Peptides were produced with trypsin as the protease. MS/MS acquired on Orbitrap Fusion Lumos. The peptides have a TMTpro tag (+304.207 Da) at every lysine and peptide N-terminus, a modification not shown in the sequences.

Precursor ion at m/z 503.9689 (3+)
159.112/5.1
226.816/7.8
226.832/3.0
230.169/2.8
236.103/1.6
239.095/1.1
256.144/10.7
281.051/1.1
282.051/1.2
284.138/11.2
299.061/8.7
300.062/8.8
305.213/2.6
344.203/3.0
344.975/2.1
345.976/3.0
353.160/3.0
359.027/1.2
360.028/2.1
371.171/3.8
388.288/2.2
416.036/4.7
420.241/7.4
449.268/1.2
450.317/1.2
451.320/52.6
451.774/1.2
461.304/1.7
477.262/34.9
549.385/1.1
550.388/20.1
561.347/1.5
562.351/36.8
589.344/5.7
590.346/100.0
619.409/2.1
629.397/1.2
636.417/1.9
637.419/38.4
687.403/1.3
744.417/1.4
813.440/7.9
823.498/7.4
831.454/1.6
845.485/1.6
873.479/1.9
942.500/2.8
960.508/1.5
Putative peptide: DGLPWSVK
Estimated probability: 99%
Monoisotopic mass: 1508.8848 Da | Precursor mass error: +0.0 ppm | Residues whose order the peaks leave open: none
Matched peaks:
* 256.14 = int. PW-CO
* 284.14 = int. PW
* 305.21 = whole tag
* 353.16 = int. PWS-H2O
* 371.17 = int. PWS
* 420.24 = b1+
* 449.27 = a2+
* 451.32 = y1+
* 451.77 = y5-H2O++
* 477.26 = b2+
* 550.39 = y2+
* 562.35 = a3+
* 590.35 = b3+
* 619.41 = y3-H2O+
* 637.42 = y3+
* 687.40 = b4+
* 823.50 = y4+
* 845.49 = a5+
* 873.48 = b5+
* 942.50 = b6-H2O+
* 960.51 = b6+